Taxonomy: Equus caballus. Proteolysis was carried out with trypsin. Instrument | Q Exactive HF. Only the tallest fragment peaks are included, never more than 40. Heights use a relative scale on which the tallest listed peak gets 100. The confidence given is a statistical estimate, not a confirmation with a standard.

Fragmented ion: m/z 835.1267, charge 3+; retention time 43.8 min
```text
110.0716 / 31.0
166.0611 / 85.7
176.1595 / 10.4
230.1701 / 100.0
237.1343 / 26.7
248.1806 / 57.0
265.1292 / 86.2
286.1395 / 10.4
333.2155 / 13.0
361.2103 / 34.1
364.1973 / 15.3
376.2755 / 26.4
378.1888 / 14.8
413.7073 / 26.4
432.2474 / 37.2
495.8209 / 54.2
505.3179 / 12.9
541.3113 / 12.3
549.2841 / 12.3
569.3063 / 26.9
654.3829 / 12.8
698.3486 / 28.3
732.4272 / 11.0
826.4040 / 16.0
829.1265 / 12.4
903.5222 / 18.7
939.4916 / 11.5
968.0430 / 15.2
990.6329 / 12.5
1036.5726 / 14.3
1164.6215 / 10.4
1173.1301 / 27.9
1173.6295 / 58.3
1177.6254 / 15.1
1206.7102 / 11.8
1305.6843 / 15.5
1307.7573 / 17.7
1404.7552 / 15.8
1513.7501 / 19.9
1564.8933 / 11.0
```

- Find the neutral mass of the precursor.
  Applying (m/z − 1.00728) × 3 yields 2502.358 Da.

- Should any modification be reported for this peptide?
  Yes (a TMT 6/10/11-plex tag on the N-terminus, a TMT 6/10/11-plex tag on K15 and a TMT 6/10/11-plex tag on K17).

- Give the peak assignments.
  y1 = 376.2755, y2 = 505.3179, y4 = 990.6329, y4 2+ = 495.8209, y6 = 1206.7102, y7 = 1307.7573, y7 2+ = 654.3829, y9 2+ = 732.4272, y10 = 1564.8933, y13 2+ = 903.5222, y14 2+ = 968.0430, y15 2+ = 1036.5726, b1 = 361.2103, b2 = 432.2474, b3 = 569.3063, b4 = 698.3486, b5 2+ = 378.1888, b6 = 826.4040, b6 2+ = 413.7073, b7 = 939.4916, b9 2+ = 549.2841, b13 = 1513.7501, a1 = 333.2155, a3 = 541.3113, p-H2O 3+ = 829.1265, immonium H = 110.0716, cleaved tag = 230.1701

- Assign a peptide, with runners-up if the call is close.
  (tmt)-MAHEGALTGVTTDQK(tmt)EK(tmt) (very high)

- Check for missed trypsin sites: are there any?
  Yes; the enzyme missed 1, after K15.

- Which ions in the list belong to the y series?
  y1, y2, y4, y6, y7, y9, y10, y13, y14 and y15.

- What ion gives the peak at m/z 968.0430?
  That's y14 2+ at m/z 968.0430, in other words the last 14 residues (EGALTGVTTDQKEK), charge 2+.